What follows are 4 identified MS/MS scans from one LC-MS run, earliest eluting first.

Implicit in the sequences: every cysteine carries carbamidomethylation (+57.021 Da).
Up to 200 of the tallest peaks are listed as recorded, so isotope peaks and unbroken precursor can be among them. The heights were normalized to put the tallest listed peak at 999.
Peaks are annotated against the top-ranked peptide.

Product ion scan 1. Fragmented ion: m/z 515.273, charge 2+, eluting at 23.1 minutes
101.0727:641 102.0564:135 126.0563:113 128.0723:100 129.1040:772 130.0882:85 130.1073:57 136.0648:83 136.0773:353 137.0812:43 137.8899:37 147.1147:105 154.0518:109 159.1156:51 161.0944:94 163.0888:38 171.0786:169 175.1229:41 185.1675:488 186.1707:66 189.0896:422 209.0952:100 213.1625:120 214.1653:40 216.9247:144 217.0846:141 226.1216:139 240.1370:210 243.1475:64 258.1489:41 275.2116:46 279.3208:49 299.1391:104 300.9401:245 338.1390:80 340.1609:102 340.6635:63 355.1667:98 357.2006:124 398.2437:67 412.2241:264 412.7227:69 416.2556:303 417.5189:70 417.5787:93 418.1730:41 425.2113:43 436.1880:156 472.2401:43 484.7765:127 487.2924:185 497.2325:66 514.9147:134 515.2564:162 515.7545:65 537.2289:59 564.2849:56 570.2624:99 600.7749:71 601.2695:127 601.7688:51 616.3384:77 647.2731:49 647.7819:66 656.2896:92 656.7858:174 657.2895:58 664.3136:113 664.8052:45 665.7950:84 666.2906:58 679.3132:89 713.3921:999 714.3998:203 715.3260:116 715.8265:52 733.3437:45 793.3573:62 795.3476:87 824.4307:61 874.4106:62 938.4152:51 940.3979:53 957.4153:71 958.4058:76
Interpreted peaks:
101.0727,Imm-Q
102.0564,Imm-E
129.1040,y(1)-18
130.0882,y(1)-17
130.1073,y(1)-18 isotope
147.1147,y(1)
161.0944,a(2)
171.0786,b(2)-18
189.0896,b(2)
299.1391,b(3)-18
355.1667,int(QPE)
357.2006,y(7)(2+)
398.2437,y(4)-18
412.2241,y(8)-18(2+)
412.7227,y(8)-18(2+) isotope
416.2556,y(4)
487.2924,y(5)
616.3384,y(6)
713.3921,y(7)
714.3998,y(7) isotope
824.4307,y(8)-17
Putative peptide: TSQPEAPTAK (almost certain)
Source protein: SEC-C metal-binding domain-containing protein (RAK27_07635, A0AAW9JY25); Protein positions: 147-156; Precursor neutral mass: 1028.531 Da

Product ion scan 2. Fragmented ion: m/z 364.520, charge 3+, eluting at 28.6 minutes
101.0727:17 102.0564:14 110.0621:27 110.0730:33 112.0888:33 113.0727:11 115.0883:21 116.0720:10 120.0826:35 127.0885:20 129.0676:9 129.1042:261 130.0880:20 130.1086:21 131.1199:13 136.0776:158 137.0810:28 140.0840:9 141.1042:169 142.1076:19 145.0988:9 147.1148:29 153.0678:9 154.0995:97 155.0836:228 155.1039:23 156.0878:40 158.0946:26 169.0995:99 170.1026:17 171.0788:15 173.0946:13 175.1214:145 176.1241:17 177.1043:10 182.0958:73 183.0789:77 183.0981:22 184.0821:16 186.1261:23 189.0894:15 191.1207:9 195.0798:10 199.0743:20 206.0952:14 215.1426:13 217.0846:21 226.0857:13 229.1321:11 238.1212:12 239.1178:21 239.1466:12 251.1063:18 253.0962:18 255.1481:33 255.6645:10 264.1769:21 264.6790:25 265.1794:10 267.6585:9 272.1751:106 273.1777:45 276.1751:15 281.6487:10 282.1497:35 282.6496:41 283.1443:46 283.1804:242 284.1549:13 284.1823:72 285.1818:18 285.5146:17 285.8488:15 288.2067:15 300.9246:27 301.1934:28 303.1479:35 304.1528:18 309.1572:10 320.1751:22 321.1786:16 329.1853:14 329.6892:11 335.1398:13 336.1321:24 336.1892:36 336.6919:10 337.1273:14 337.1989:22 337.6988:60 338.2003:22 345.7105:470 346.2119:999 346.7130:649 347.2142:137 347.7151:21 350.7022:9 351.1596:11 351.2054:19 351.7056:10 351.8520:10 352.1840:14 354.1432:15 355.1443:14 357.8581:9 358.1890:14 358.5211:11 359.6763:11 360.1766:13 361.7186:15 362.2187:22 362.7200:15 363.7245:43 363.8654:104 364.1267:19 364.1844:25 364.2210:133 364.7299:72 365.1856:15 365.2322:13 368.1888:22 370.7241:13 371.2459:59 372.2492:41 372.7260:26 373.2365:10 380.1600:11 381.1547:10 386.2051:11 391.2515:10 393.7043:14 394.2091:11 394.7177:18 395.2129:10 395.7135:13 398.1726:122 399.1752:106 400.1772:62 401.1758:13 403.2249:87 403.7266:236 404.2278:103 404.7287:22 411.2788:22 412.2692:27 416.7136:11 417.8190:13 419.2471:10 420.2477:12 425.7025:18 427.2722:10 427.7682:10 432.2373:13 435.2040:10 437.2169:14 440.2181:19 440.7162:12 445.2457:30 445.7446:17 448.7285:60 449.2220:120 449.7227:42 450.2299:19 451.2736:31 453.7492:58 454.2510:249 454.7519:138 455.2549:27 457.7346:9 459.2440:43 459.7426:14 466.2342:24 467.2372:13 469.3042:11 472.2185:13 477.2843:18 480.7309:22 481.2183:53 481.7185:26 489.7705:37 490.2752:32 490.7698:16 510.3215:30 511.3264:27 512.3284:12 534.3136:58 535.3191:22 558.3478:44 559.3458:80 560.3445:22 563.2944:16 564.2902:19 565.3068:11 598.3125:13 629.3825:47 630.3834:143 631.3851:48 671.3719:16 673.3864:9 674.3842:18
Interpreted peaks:
101.0727,Imm-Q
110.0730,Imm-H
112.0888,Imm-R-17
136.0776,Imm-Y
137.0810,Imm-Y isotope
158.0946,y(1)-17
175.1214,y(1)
176.1241,y(1) isotope
288.2067,y(2)
329.1853,a(3)
336.1892,y(5)-64(2+)
336.6919,y(5)-64(2+) isotope
359.6763,y(5)-17(2+)
368.1888,y(5)(2+)
393.7043,y(6)-64(2+)
394.2091,y(6)-64(2+) isotope
425.7025,y(6)(2+)
451.2736,y(3)
480.7309,y(7)-18(2+)
481.2183,y(7)-17(2+)
481.7185,y(7)-17(2+) isotope
534.3136,y(4)-64
535.3191,y(4)-64 isotope
598.3125,y(4)
671.3719,y(5)-64
Putative peptide: IQDHM[Oxidation]YLR (highly likely)
Source protein: Crp/Fnr family transcriptional regulator (RAK27_03300, A0AAW9JQV1); Protein positions: 31-38; Precursor neutral mass: 1090.538 Da

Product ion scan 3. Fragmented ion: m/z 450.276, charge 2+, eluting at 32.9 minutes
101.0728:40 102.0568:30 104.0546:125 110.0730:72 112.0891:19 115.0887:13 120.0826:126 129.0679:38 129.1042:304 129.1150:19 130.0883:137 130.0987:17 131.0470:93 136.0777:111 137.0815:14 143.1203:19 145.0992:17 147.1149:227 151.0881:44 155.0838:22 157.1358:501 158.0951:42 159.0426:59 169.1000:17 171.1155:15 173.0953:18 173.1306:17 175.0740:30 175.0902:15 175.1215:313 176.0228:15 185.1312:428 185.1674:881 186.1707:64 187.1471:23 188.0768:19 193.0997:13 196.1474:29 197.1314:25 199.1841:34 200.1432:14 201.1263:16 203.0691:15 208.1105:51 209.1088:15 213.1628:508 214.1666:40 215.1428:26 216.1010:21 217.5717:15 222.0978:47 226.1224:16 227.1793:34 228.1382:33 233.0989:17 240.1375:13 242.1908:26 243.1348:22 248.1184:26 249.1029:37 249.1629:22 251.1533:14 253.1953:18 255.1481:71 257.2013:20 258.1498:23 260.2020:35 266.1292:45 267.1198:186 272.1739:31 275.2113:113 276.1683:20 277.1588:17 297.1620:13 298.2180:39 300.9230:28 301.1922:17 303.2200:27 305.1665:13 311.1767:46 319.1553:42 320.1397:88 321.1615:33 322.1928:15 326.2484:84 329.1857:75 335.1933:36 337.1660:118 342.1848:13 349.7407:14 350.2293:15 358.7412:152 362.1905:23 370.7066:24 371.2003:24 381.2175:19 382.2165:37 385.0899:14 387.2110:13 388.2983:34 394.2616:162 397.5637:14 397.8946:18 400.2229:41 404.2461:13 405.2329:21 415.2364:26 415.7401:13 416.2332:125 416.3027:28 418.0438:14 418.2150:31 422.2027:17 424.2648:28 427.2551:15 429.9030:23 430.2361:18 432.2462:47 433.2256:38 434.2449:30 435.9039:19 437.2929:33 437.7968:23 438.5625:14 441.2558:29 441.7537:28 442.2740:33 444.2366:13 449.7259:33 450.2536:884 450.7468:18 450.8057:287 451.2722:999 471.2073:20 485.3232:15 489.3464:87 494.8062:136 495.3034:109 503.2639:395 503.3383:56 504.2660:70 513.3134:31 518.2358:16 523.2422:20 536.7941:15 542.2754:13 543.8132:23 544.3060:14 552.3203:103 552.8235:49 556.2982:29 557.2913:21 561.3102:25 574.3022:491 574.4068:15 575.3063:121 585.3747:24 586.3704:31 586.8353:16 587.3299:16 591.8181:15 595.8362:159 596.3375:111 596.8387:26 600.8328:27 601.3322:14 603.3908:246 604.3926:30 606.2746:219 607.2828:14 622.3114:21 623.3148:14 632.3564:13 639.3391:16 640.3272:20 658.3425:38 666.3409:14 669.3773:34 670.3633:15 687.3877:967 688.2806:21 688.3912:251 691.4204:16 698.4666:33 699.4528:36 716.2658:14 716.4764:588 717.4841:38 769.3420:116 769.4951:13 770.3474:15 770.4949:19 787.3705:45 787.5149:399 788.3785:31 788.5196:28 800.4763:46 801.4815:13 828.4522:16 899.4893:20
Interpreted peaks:
112.0891,Imm-R-17
129.1150,Imm-R
158.0951,y(1)-17
175.1215,y(1)
185.1674,a(2)
186.1707,a(2) isotope
213.1628,b(2)
214.1666,b(2) isotope
216.1010,int(ASG)
255.1481,y(2)-17
272.1739,y(2)
326.2484,b(3)
329.1857,int(LASG)
335.1933,y(7)-18(2+)
342.1848,y(3)-17
416.2332,y(4)
503.2639,y(5)
504.2660,y(5) isotope
574.3022,y(6)
575.3063,y(6) isotope
669.3773,y(7)-18
670.3633,y(7)-17
687.3877,y(7)
688.3912,y(7) isotope
800.4763,y(8)
801.4815,y(8) isotope
Putative peptide: VILASGSPR (almost certain)
Source protein: dTTP/UTP pyrophosphatase (RAK27_06435, A0AAW9JXD6); Protein positions: 3-11; Precursor neutral mass: 898.537 Da
Likely co-fragmented peptide: LALNTIKK/2 at m/z 450.80, with y(1) 147.1149, b(2) 185.1312, y(2) 275.2113, b(3) 298.2180, y(3) 388.2983, y(4) 489.3464, b(5) 513.3134, y(5) 603.3908, y(6) 716.4764, y(7) 787.5149

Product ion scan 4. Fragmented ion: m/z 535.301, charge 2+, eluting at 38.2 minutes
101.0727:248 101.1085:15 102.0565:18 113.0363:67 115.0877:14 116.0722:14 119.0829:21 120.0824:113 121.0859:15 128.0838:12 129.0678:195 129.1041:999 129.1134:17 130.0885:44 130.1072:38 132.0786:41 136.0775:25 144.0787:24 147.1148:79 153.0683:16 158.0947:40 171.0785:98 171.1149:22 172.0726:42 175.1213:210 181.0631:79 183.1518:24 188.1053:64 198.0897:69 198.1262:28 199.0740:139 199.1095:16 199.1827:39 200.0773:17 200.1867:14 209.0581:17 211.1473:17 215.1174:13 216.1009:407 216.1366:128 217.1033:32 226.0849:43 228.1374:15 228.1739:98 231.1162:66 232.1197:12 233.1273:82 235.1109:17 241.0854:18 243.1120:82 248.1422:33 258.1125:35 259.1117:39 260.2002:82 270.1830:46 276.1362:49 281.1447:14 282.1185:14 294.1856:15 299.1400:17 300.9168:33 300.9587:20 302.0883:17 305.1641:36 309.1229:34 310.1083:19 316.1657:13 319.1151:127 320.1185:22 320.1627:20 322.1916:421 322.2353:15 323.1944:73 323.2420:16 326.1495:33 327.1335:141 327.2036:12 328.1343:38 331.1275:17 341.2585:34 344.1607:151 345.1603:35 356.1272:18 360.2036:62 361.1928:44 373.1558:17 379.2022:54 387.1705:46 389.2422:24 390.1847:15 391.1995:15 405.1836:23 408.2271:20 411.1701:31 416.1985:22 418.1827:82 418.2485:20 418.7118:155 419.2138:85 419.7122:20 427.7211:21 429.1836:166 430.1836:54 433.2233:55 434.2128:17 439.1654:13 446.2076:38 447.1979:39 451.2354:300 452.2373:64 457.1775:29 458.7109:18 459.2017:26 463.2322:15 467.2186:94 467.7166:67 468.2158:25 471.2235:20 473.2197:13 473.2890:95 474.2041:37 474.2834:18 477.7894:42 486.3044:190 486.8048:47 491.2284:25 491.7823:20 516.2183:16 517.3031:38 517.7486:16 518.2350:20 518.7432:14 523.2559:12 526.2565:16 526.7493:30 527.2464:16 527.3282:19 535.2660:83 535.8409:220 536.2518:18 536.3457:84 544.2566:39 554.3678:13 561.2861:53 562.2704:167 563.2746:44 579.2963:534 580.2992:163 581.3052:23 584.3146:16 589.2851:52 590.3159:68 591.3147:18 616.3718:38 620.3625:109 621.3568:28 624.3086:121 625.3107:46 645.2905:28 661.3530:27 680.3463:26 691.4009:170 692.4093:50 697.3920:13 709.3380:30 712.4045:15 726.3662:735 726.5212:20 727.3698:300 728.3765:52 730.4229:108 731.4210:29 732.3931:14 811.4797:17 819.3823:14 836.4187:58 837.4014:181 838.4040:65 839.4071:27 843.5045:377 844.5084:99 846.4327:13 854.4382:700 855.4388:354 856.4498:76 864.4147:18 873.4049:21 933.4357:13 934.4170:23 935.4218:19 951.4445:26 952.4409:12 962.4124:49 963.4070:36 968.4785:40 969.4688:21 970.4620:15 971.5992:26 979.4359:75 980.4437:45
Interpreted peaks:
101.1085,Imm-K
120.0824,Imm-F
121.0859,Imm-F isotope
129.1134,Imm-R
136.0775,Imm-Y
158.0947,y(1)-17
175.1213,y(1)
198.1262,b(2)-18
199.1095,b(2)-17
215.1174,y(2)-17
216.1366,b(2)
360.2036,y(4)
361.1928,b(3)-18
379.2022,b(3)
473.2890,y(5)
491.7823,y(9)(2+)
579.2963,b(5)-18
580.2992,b(5)-18 isotope
581.3052,b(5)-18 2nd isotope
620.3625,y(6)
691.4009,y(7)
692.4093,y(7) isotope
Putative peptide: SKYAFLGAGR (almost certain)
Source protein: Choloylglycine hydrolase family protein (RAK27_17955, A0AAW9K8N1); Protein positions: 51-60; Precursor neutral mass: 1068.587 Da
Likely co-fragmented peptide: VKLNVQELK/2 at m/z 535.84, with y(1) 147.1148, b(2) 228.1739, y(2) 260.2002, b(3) 341.2585, y(3) 389.2422, y(4) 517.3031, y(5) 616.3718, y(6) 730.4229, b(7) 811.4797, y(7) 843.5045, y(8) 971.5992

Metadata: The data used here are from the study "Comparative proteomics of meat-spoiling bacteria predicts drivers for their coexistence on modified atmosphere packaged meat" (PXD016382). Experimental condition: material: bacterial cells; medium: meat simulation medium; time: exponential growth phase. The sample was digested using trypsin. For these measurements the instrument was Q Exactive HF-X and fragmentation was done by HCD.